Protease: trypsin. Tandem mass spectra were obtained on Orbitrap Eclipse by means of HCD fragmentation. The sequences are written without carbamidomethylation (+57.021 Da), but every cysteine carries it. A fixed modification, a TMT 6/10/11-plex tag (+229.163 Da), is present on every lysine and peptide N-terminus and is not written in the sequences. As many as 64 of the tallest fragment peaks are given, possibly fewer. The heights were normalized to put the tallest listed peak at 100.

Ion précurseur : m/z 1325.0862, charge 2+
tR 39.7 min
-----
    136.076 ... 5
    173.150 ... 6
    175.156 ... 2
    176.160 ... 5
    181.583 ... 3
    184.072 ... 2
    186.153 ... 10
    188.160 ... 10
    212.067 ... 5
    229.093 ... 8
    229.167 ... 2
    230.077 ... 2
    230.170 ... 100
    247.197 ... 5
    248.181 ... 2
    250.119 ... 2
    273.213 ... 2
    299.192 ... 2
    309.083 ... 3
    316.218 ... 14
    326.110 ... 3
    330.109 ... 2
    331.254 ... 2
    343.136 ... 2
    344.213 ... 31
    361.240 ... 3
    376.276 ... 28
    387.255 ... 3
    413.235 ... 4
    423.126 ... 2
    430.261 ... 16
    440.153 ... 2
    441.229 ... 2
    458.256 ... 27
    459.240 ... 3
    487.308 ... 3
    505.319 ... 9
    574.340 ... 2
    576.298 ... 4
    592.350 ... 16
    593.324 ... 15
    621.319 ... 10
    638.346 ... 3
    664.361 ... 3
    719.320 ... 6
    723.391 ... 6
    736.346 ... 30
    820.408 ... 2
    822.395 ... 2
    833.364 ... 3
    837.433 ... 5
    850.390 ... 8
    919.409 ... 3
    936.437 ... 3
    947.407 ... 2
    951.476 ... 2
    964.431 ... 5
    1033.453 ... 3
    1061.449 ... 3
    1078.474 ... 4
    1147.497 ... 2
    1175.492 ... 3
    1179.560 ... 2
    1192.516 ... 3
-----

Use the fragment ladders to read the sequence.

Precursor record: m/z 1325.0862 | charge 2+ | neutral mass 2648.158 Da.

y ions read from the C-terminal end; the starting point is water plus a proton (19.018):
y1 376.276: +357.258 = K(+229.16)
y2 505.319: +129.043 = E
y3 592.350: +87.031 = S
y4 723.391: +131.041 = M
y5 837.433: +114.042 = N
y6 951.476: +114.043 = N
y8 1179.560: +228.084 = tentatively M + P, or N + N, order unknown
Mass difference, last y ion to MH+: 1469.61 = residues not identified by this step

Starting from a proton (1.007), the b series reads from the N-terminus:
b1 344.213: +343.206 = N with the terminal +229.16
b2 458.256: +114.043 = N
b3 621.319: +163.063 = Y
b4 736.346: +115.027 = D
b5 850.390: +114.044 = N
b6 964.431: +114.041 = N
b7 1078.474: +114.043 = N
b8 1192.516: +114.042 = N

Between the cleavages of b 1192.516 and y 1179.560, by the precursor mass: 278.10 = tentatively D + Y, or F + M, order unknown

Partial sequence: NNYDNNNN[gap 278.10][gap 228.084]NNMSEK.

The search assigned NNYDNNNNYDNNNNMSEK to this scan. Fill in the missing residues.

Gap 278.10 -> YD (278.090)
Gap 228.084 -> NN (228.086)
Total: 2648.156 Da calculated, 2648.158 Da from the precursor.

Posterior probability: 0.99
Fragment matches: 376.276 -> y1; 505.319 -> y2; 592.350 -> y3; 723.391 -> y4; 837.433 -> y5; 951.476 -> y6; 1179.560 -> y8; 344.213 -> b1; 458.256 -> b2; 621.319 -> b3; 736.346 -> b4; 850.390 -> b5; 964.431 -> b6; 1078.474 -> b7; 1192.516 -> b8; 487.308 -> y2-H2O; 574.340 -> y3-H2O; 820.408 -> y5-NH3; 441.229 -> b2-NH3; 719.320 -> b4-NH3; 833.364 -> b5-NH3; 947.407 -> b6-NH3; 1061.449 -> b7-NH3; 1175.492 -> b8-NH3; 316.218 -> a1; 430.261 -> a2; 593.324 -> a3; 822.395 -> a5; 936.437 -> a6; 229.093 -> internal-NN; 230.077 -> internal-DN; 343.136 -> internal-NNN; 136.076 -> imm Y; 230.170 -> whole tag